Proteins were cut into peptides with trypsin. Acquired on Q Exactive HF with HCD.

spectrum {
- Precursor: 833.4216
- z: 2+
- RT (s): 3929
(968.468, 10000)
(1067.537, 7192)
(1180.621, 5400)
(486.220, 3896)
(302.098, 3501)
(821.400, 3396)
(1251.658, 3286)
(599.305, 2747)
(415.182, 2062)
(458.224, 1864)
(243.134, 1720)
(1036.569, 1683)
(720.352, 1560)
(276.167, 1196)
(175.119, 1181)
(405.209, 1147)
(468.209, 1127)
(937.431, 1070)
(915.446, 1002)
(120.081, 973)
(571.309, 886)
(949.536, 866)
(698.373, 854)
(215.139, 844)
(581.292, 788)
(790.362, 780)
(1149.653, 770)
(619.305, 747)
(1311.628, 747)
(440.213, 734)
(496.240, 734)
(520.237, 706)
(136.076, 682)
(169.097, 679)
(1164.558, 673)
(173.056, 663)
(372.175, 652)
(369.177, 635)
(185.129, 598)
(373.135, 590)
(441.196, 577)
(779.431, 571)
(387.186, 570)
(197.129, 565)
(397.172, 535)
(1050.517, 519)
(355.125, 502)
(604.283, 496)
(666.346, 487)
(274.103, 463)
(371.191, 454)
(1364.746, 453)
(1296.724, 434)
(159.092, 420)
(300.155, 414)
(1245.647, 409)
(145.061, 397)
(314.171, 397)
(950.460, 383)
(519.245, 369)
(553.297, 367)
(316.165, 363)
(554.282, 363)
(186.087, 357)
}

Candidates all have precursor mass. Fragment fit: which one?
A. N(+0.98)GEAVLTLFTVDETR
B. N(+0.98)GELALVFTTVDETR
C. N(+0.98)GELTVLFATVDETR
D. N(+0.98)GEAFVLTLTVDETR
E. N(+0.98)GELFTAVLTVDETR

Option B. Matched b and y ions: 10 for A, 18 for B, 11 for C, 10 for D and 11 for E.

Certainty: 0.99
Ion assignments:
120.081	immonium F
145.061	a(2)
173.056	b(2)
175.119	y(1)
185.129	internal LA
215.139	internal EL-CO
243.134	internal EL
274.103	a(3)
276.167	y(2)
300.155	internal GEL
302.098	b(3)
314.171	internal ELA
371.191	internal GELA
387.186	a(4)
397.172	b(4)-H2O
405.209	y(3)
415.182	b(4)
458.224	a(5)
468.209	b(5)-H2O
486.220	b(5)
520.237	y(4)
571.309	a(6)
581.292	b(6)-H2O
599.305	b(6)
619.305	y(5)
698.373	b(7)
720.352	y(6)
821.400	y(7)
950.460	y(8)-H2O
968.468	y(8)
1050.517	y(9)-NH3
1067.537	y(9)
1180.621	y(10)
1251.658	y(11)
1364.746	y(12)